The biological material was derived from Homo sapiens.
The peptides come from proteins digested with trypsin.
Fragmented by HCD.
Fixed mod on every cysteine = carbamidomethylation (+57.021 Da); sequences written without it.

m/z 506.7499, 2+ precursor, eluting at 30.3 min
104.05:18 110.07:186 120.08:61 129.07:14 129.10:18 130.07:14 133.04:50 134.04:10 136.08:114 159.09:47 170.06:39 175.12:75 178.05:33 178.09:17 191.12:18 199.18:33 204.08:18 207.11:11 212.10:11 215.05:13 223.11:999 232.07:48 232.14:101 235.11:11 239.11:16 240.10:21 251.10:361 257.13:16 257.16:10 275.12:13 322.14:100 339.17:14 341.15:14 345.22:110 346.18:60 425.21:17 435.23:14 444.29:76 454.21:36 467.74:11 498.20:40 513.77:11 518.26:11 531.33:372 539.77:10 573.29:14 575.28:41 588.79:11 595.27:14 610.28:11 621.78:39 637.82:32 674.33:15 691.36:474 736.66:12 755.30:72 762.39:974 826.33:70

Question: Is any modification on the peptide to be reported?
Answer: Negative.

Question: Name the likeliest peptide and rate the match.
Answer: SYACSVLGR (near certain)

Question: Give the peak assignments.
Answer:
mz,ion
133.04,imm. C(cam)
134.04,imm. C(cam) 13C
136.08,imm. Y
175.12,y(1)
204.08,AC-28 internal
207.11,YA-28 internal
223.11,a(2)
232.07,AC internal
232.14,y(2)
235.11,YA internal
251.10,b(2)
257.16,y(5)-18(2+)
322.14,b(3)
345.22,y(3)
346.18,y(6)(2+)
444.29,y(4)
531.33,y(5)
674.33,y(6)-17
691.36,y(6)
762.39,y(7)